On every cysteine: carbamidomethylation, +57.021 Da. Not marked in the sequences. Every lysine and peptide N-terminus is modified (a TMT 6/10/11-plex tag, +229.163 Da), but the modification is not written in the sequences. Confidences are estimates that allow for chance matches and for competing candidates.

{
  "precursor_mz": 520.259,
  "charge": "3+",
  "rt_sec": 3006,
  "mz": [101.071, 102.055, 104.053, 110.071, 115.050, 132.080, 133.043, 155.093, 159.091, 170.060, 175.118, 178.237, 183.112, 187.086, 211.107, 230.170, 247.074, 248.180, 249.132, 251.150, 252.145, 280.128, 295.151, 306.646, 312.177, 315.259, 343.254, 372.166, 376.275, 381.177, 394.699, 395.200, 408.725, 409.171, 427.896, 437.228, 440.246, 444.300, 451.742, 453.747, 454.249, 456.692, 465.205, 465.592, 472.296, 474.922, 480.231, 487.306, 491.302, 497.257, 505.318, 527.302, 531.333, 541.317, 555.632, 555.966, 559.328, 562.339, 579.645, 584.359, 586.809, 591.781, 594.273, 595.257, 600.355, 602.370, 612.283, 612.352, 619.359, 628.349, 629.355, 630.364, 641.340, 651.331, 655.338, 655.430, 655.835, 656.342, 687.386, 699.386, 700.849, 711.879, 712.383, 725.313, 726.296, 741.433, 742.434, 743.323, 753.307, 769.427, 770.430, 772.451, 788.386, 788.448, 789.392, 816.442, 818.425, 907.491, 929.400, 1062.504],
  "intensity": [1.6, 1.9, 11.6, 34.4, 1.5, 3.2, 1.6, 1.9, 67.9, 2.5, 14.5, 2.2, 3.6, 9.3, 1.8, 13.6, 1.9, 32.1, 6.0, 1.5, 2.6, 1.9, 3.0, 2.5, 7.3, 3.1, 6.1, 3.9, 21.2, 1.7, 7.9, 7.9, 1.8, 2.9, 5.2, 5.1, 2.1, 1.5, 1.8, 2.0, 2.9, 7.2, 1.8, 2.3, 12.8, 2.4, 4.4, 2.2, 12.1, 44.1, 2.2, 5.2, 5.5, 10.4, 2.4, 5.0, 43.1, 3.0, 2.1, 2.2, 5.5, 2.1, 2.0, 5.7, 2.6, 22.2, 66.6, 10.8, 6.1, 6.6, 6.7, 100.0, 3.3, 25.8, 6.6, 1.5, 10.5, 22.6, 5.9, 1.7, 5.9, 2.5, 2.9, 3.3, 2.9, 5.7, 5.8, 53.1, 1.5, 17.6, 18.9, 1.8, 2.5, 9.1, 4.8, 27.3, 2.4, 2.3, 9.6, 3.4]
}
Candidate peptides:
#1 IESAWMDGQHR [confident]
Elemental formula: C64[13C]4H104N19[15N]O20S; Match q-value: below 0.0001; Protein match: EGF-like domain-containing protein (LRP2, A0ABI8A380); Location: 4208-4218; Species: Felis catus; Neutral mass: 1557.755 Da; Residues whose order the peaks leave open: G8-Q9
Fragment annotation:
y1 175.118
y2 312.177
y4 497.257
y4^2 249.132
y5 612.283
y5^2 306.646
y6 743.323
y6^2 372.166
y7 929.400
y7^2 465.205
b1 343.254
b2 472.296
b3 559.328
b4 630.364
b5 816.442
b7 1062.504
y2-17 295.151
y4-17 480.231
y5-18 594.273
y5-17 595.257
y6-18 725.313
y6-17 726.296
y7-17^2 456.692
b3-18 541.317
b4-18 612.352
a1 315.259
a2 444.300
a3 531.333
a4 602.370
a5 788.448
MD internal 247.074
imm(Q) 101.071
imm(E) 102.055
imm(M) 104.053
imm(H) 110.071
imm(W) 159.091
intact tag 230.170

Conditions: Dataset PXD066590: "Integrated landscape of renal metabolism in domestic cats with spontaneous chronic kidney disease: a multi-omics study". The specimen is from Felis catus. Experimental condition: material: kidney cortex. The sample was digested using trypsin. Data were collected on Orbitrap Fusion Lumos.